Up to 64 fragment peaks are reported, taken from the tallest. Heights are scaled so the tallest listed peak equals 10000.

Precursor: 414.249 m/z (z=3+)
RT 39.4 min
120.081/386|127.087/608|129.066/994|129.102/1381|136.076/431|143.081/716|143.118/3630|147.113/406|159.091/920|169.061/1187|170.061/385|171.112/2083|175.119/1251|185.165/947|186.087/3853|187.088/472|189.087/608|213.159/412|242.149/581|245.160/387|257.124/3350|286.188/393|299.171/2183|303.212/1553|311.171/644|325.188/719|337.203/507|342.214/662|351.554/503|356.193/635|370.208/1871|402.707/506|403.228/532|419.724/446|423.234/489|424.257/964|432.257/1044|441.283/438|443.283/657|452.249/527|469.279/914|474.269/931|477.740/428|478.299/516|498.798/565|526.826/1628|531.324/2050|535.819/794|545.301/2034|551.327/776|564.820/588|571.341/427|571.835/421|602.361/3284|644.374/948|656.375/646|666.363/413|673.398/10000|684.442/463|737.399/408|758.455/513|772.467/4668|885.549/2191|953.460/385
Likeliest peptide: VAGQLVAAVERK
Reliability: 99%
Formula: C54H97N17O16
Theoretical neutral mass: 1239.7299 Da
Intensity explained: 72%
Backbone bonds with an ion: 10 of 11
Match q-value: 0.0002
Interpreted peaks:
ion	m/z
int. AG	129.066
y1-H2O	129.102
int. AA	143.081
a2	143.118
y1	147.113
b2	171.112
int. LV-CO	185.165
int. GQ	186.087
int. GQ iso1	187.088
int. LV	213.159
int. QL	242.149
int. AGQ	257.124
y2-NH3	286.188
int. GQL	299.171
y2	303.212
y6^2	337.203
b4	356.193
int. AGQL	370.208
y3	432.257
a5	441.283
y8^2	443.283
b5-NH3	452.249
b5	469.279
y9-NH3^2	498.798
y4	531.324
y10^2	535.819
y11^2	571.341
y11^2 iso1	571.835
y5	602.361
y6-NH3	656.375
y6	673.398
y7	772.467
y8	885.549
Probable second peptide in the scan: VWDTADKFTR (3+, m/z 413.54): y1 175.119, y3 423.234, y4 551.327, y5 666.363, y6 737.399, y8 953.460

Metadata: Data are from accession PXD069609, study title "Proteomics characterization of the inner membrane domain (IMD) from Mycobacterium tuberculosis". Sample: Mycobacterium tuberculosis TBR27. The proteins were cleaved with trypsin. Mass spectrometer used: Q Exactive.